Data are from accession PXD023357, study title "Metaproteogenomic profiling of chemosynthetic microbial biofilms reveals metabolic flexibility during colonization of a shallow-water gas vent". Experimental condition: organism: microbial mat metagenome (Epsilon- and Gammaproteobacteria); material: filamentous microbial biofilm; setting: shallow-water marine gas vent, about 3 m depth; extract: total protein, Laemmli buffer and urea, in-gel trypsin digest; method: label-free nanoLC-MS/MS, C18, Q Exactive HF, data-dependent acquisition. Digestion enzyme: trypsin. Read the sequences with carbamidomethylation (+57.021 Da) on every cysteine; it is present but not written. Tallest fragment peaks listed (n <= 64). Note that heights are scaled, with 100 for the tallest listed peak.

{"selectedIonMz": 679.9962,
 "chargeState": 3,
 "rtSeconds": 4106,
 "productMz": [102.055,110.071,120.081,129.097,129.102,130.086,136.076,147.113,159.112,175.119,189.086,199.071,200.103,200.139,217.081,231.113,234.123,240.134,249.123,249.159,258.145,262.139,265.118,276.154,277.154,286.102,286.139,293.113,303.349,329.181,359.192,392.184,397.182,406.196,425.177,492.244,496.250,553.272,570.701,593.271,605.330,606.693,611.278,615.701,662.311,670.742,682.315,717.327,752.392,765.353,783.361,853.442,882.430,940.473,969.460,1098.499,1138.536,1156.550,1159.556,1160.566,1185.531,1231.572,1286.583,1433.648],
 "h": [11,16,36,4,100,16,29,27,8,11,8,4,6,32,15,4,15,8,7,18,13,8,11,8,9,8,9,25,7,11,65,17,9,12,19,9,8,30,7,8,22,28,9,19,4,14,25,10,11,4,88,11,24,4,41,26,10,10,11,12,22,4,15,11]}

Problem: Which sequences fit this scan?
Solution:
1. AKEYIFTSESVTEGHPDK (0.99)

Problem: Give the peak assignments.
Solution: y1 = 147.113, y2 = 262.139, y3 = 359.192, y4 = 496.250, y5 = 553.272, y6 = 682.315, y7 = 783.361, y7^2 = 392.184, y8 = 882.430, y9 = 969.460, y10 = 1098.499, y11 = 1185.531, y11^2 = 593.271, y12 = 1286.583, y13 = 1433.648, y13^2 = 717.327, b2 = 200.139, b3 = 329.181, b4 = 492.244, b5 = 605.330, b6 = 752.392, b7 = 853.442, b8 = 940.473, b10 = 1156.550, y1-H2O = 129.102, y1-NH3 = 130.086, y7-H2O = 765.353, b10-H2O = 1138.536, internal TS = 189.086, internal SE-H2O = 199.071, internal SE = 217.081, internal FT-H2O = 231.113, internal KE-H2O = 240.134, internal FT = 249.123, internal YI-CO = 249.159, internal KE = 258.145, internal EY-CO = 265.118, internal YI = 277.154, internal EY = 293.113, internal EYI = 406.196, internal TEGH = 425.177, imm. E = 102.055, imm. H = 110.071, imm. F = 120.081, imm. Y = 136.076